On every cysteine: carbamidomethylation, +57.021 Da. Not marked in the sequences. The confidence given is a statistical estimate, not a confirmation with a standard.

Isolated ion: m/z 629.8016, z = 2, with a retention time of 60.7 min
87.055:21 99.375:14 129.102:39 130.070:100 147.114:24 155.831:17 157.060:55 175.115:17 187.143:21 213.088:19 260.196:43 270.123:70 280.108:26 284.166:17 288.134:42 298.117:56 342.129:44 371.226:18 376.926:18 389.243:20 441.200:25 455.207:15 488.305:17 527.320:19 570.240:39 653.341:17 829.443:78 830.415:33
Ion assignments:
mz,ion
87.055,immonium N
129.102,y1-H2O+
147.114,y1+
260.196,y2+
288.134,a2+
298.117,b2-H2O+
342.129,int(PDE)
371.226,y3-H2O+
389.243,y3+
441.200,int(PDEV)
488.305,y4+
570.240,int(PDEVE)
829.443,y7+
Call: EWNPDEVELK (almost certain, 99%)
Modified residues: none
Chemical formula: C56H83N13O20
Monoisotopic mass: 1257.5877 Da
Precursor error: +0.7 ppm
Explained intensity: 50%
Bonds covered: 5 of 9
Source protein: Methionine--tRNA ligase (metG, P67580)
Position in protein: 543-552
Measured neutral mass: 1257.589 Da
Order taken from the database: E1-N3, P4-E6

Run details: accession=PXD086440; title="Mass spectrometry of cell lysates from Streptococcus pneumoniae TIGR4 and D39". Species in the dataset: Streptococcus pneumoniae TIGR4 and Streptococcus pneumoniae D39. Cell lysates of Streptococcus pneumoniae strains TIGR4, a TIGR4 prp deletion mutant and D39 were fractionated by size-exclusion chromatography to identify an unknown protease. Protein bands from SDS-PAGE of the collected fractions were excised and identified by LC-MS/MS. Recorded for this sample: strain: TIGR4; genotype: wild type; material: cell lysate; extract: size-exclusion fractions 4-5, >10 kDa, SDS-PAGE band. Proteins were cut into peptides with trypsin. These spectra were measured on Q Exactive HF.